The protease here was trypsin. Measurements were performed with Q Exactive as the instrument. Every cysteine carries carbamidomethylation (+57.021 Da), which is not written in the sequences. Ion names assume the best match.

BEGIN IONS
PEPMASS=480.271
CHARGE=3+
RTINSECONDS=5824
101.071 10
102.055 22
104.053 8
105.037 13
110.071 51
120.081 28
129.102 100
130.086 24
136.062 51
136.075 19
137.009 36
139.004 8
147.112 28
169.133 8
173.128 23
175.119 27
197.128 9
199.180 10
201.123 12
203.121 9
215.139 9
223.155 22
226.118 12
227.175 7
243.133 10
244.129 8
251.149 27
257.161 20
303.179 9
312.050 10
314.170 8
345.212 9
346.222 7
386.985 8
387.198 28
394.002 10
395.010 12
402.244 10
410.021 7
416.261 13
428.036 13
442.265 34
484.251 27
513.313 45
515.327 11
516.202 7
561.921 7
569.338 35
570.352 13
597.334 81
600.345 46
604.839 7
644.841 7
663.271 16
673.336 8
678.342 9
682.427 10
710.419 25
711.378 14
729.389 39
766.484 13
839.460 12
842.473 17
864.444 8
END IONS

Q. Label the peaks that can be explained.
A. [(175.12, "y1 +R"), (303.18, "y2 +Q"), (416.26, "y3 +L"), (513.31, "y4 +P"), (257.16, "y4 2+"), (600.35, "y5 +S"), (729.39, "y6 +E"), (842.47, "y7 +L"), (387.20, "b3 +RTE"), (484.25, "b4 +P"), (597.33, "b5 +I"), (710.42, "b6 +L"), (839.46, "b7 +E"), (711.38, "y6-H2O"), (569.34, "a5"), (682.43, "a6"), (101.07, "imm Q"), (102.06, "imm E")]

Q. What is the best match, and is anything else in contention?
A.
- RTEPILESPLQR, 0.99

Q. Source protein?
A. non-specific serine/threonine protein kinase (EGK_11902, A0A8J8XY57, Macaca mulatta), residues 713 to 724 (shared; other genes: 1).

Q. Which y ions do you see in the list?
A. y1, y2, y3, y4, y5, y6 and y7.